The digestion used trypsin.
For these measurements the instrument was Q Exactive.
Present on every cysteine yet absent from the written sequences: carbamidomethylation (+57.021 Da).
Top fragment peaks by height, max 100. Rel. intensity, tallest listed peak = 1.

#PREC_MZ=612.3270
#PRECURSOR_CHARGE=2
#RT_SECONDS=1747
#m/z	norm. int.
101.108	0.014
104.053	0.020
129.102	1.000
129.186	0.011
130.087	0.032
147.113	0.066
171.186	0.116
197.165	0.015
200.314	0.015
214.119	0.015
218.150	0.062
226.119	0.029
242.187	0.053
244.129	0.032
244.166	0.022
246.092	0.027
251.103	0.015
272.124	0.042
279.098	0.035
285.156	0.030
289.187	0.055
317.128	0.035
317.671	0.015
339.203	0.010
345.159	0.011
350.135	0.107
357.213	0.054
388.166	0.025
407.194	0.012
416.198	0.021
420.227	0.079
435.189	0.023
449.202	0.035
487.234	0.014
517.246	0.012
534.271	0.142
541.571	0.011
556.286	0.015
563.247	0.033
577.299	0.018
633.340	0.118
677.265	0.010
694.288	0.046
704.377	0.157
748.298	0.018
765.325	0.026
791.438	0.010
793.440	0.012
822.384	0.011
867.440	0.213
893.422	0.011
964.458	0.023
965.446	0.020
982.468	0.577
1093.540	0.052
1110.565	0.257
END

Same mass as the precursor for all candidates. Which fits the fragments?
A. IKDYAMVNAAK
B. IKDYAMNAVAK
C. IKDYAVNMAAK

Candidate C, IKDYAVNMAAK. b and y ions matched in the spectrum: 10 for A, 9 for B and 12 for C.

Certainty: very strong, 99%
Fragment annotation: 101.108 = immonium K, 104.053 = immonium M, 129.102 = y1-H2O, 130.087 = y1-NH3, 147.113 = y1, 214.119 = internal VN, 218.150 = y2, 242.187 = b2, 244.129 = internal KD, 246.092 = internal NM, 251.103 = internal DY-CO, 279.098 = internal DY, 285.156 = internal AVN, 289.187 = y3, 317.128 = internal NMA, 339.203 = b3-H2O, 345.159 = internal VNM, 350.135 = internal DYA, 357.213 = b3, 388.166 = internal NMAA, 407.194 = internal KDY, 416.198 = internal AVNM, 420.227 = y4, 449.202 = internal DYAV, 517.246 = y5-NH3, 534.271 = y5, 633.340 = y6, 704.377 = y7, 867.440 = y8, 964.458 = y9-H2O, 965.446 = y9-NH3, 982.468 = y9, 1093.540 = y10-NH3, 1110.565 = y10